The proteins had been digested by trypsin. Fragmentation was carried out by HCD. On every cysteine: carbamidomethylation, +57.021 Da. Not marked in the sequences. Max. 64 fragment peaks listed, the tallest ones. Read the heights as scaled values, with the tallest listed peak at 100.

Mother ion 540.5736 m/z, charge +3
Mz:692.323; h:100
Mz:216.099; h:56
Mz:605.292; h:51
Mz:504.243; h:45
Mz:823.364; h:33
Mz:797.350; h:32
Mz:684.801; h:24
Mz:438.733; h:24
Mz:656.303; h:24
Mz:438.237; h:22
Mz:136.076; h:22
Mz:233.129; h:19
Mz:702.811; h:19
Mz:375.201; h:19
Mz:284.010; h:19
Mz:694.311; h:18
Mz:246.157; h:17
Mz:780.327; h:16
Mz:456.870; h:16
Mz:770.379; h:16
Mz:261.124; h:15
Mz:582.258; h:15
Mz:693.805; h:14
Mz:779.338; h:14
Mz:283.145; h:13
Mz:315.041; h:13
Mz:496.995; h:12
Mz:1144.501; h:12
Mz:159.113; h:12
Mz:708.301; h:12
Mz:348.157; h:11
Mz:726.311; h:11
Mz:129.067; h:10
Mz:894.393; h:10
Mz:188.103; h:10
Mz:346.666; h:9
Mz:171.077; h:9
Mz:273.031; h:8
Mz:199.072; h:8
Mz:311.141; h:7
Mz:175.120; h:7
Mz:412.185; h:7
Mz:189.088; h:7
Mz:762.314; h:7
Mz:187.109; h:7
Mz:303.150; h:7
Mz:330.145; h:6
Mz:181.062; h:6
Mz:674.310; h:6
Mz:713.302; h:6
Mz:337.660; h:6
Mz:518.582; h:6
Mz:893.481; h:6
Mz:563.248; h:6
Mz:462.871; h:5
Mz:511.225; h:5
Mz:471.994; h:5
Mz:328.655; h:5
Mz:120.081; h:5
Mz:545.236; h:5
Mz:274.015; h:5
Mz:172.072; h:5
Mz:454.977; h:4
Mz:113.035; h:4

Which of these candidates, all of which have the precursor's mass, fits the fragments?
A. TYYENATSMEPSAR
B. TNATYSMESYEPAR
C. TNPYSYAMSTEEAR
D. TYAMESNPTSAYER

The answer is C. Totals of matched b and y ions: 2 for A, 4 for B, 17 for C and 1 for D.

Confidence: secure
Ion assignments: imm. Y = 136.076, int(ST-H2O) = 171.077, y1 = 175.120, y3^2 = 188.103, int(ST) = 189.088, b2-NH3 = 199.072, b2 = 216.099, int(PY-CO) = 233.129, y2 = 246.157, int(PY) = 261.124, y5^2 = 303.150, int(PYS-H2O) = 330.145, y6-H2O^2 = 337.660, y6^2 = 346.666, int(PYS) = 348.157, y3 = 375.201, y7^2 = 412.185, y4 = 504.243, int(PYSY) = 511.225, b5-H2O = 545.236, b5 = 563.248, int(PYSYA) = 582.258, y5 = 605.292, y6-H2O = 674.310, y6 = 692.323, y12-H2O^2 = 693.805, y12-H2O^2 13C = 694.311, y12^2 = 702.811, b6-H2O = 708.301, int(PYSYAM) = 713.302, b6 = 726.311, b7-H2O = 779.338, b7-NH3 = 780.327, b7 = 797.350, y7 = 823.364, y10 = 1144.501